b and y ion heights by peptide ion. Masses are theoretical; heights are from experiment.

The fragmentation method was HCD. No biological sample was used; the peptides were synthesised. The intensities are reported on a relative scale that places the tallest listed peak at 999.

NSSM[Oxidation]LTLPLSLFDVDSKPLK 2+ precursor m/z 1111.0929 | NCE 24
147.113 29 y1+
357.250 170 y3+
436.150 75 b4+
549.234 77 b5+
572.377 117 y5+
650.281 107 b6+
687.404 78 y6+
729.914 22 y13++
763.365 210 b7+
786.456 67 y14++
786.472 67 y7+
901.499 44 y8+
967.039 39 y17++
973.502 40 b9+
1010.555 52 y18++
1048.567 79 y9+
1054.071 25 y19++
1060.534 29 b10+
1161.651 44 y10+
1248.683 113 y11+
1458.820 999 y13+
1571.904 128 y14+
1649.809 31 b15+
1672.952 123 y15+
1786.036 48 y16+
1864.936 36 b17+

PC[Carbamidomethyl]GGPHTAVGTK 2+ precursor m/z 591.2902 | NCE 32
147.113 242 y1+
248.160 169 y2+
258.091 486 b2+
305.182 451 y3+
315.112 188 b3+
372.134 160 b4+
389.669 199 b8++
404.250 237 y4+
405.727 102 y8++
462.749 105 y10++
467.714 82 b10++
475.287 107 y5+
542.764 999 y11++
576.335 165 y6+
606.245 104 b6+
707.293 84 b7+
778.330 221 b8+
810.447 183 y8+
867.468 142 y9+
877.398 200 b9+
924.490 810 y10+
934.420 111 b10+
1035.468 100 b11+
1084.520 480 y11+

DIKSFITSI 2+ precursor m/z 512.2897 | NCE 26
132.102 424 y1+
219.134 999 y2+
229.118 104 b2+
320.182 223 y3+
352.703 15 b6++
357.213 31 b3+
403.226 47 b7++
433.266 19 y4+
444.245 53 b4+
446.742 12 b8++
591.314 178 b5+
667.366 8 y6+
704.398 374 b6+
795.461 327 y7+
805.445 330 b7+
892.477 206 b8+